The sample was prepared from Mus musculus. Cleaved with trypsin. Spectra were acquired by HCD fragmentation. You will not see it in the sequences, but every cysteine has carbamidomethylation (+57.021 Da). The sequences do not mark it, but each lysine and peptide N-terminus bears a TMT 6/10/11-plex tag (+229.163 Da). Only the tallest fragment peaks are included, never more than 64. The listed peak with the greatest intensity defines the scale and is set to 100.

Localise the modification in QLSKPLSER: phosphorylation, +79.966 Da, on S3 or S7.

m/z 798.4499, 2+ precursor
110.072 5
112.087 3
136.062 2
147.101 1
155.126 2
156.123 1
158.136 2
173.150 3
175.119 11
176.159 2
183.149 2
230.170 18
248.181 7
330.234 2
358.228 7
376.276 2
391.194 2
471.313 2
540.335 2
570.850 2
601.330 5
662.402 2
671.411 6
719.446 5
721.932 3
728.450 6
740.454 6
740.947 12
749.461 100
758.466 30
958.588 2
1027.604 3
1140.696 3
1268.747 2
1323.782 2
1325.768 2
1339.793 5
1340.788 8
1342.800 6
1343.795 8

Judged by y3 at 391.194, y5 at 601.330 and y6 at 958.588, the fit is to S3 and not to S7. The answer is S3, corresponding to QLS[+79.9663]KPLSER.

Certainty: 0.99
Fragment assignments: 175.12 (y1) | 391.19 (y3) | 601.33 (y5) | 958.59 (y6) | 358.23 (b1) | 471.31 (b2) | 1027.60 (y7-H3PO4) | 1140.70 (y8-H3PO4) | 570.85 (y8-H3PO4^2+) | 540.34 (b3-H3PO4) | 662.40 (b8-H3PO4^2+) | 330.23 (a1) | 749.46 (precursor-H3PO4^2+) | 112.09 (immonium R-NH3) | 230.17 (intact tag)